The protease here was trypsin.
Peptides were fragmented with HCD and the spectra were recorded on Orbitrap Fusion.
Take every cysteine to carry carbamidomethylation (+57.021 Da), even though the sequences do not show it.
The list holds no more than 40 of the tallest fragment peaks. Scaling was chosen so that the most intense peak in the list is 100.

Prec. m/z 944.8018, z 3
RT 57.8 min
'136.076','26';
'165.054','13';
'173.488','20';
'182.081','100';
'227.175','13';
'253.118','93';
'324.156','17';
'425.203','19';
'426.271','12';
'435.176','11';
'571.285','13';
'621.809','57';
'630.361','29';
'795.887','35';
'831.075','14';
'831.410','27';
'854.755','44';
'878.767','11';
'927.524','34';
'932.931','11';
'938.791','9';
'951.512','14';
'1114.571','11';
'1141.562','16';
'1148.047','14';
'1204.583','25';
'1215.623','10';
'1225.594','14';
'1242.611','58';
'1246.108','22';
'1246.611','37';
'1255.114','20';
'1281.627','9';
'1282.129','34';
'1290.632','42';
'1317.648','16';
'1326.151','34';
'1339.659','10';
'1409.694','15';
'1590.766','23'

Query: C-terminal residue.
Tyrosine (Y)

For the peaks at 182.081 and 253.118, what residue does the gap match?
The gap amounts to 71.037; the matching residue is alanine (A) at residue mass 71.037.

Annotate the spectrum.
y1 182.081, y2 253.118, y3 324.156, y4 425.203, y9 951.512, y10 1114.571, y11 1215.623, y14 1590.766, y14(2+) 795.887, b2 227.175, b4 426.271, b6 630.361, b11 1141.562, b12 1242.611, b13 1339.659, b21(2+) 1148.047, b22(2+) 1204.583, b23(2+) 1255.114, b24(2+) 1290.632, b25(2+) 1326.151, b12-17 1225.594, b23-18(2+) 1246.108, b23-17(2+) 1246.611, b24-18(2+) 1281.627, b24-17(2+) 1282.129, b25-17(2+) 1317.648, prec-18(3+) 938.791, Y immonium 136.076

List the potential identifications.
{"ILAQGFGPDNQTPDYTYLKGDITAAY": "99%"}